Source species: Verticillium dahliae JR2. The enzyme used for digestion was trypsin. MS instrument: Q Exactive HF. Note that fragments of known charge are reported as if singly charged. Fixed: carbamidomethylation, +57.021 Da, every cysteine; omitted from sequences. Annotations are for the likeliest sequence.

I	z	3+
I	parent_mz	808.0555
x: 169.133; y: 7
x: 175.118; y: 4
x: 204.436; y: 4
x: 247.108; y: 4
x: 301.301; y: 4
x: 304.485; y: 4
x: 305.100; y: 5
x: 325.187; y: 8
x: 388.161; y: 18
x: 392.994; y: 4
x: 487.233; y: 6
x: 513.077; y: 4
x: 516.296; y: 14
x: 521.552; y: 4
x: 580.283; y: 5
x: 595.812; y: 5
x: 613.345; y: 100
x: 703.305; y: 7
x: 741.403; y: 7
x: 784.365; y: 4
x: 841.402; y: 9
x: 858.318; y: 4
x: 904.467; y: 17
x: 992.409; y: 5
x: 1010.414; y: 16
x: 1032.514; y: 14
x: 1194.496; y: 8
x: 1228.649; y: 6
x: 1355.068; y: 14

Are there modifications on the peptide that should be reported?
No, none.

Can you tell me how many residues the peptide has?
21 residues long.

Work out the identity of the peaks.
ion	m/z
y5	613.345
b3	388.161
y7	904.467
b9	1010.414
y8	1032.514
y4	516.296
internal-PVQ	325.187
b11	1194.496
b6	703.305
y6	741.403
y10	1228.649
b4	487.233
b9-H2O	992.409
y1	175.118

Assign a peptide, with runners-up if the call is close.
SYHVSEYGSPSPVQYQPPPFR
Confidence: 99%
Runners-up: nothing close